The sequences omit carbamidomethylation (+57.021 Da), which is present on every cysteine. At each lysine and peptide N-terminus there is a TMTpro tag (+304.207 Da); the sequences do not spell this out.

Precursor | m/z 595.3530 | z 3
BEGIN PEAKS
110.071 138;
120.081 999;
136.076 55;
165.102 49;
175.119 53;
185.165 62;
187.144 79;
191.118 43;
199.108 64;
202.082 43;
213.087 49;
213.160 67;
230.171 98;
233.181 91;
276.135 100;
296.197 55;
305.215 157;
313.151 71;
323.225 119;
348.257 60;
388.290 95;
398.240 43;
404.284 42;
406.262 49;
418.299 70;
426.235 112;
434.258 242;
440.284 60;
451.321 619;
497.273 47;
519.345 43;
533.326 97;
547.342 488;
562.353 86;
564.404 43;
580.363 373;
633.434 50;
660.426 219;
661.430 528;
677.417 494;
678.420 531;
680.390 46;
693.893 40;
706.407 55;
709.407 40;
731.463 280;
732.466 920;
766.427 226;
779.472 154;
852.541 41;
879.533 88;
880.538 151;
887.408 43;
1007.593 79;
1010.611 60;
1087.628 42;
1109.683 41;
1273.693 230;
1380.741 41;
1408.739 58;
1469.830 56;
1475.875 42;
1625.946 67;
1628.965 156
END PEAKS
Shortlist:
- ELLAFQTPEK 99%
PTMs: only the fixed ones | Elemental formula: C70[13C]14H136N14[15N]4O23 | Bond coverage: 7 of 9 | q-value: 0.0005 | Organism: Rattus norvegicus
Ion assignments:
immonium F	120.081
y(1)+	451.321
y(3)+	677.417
b(2)+	547.342
y(2)+	580.363
b(4)+	731.463
b(1)+	434.258
b(3)+	660.426
cleaved tag	305.215
y(2)-H2O+	562.353
a(1)+	406.262
a(2)+	519.345

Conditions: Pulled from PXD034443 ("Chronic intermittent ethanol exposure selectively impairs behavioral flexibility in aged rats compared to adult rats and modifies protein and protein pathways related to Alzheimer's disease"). This one is from Rattus norvegicus. Conditions of this sample: material: hippocampus; time: aged (70 weeks old at start); tmt mix: ethanol gavage and water gavage rats; fraction: 7. The proteins underwent trypsin digestion. Which instrument? Q Exactive HF.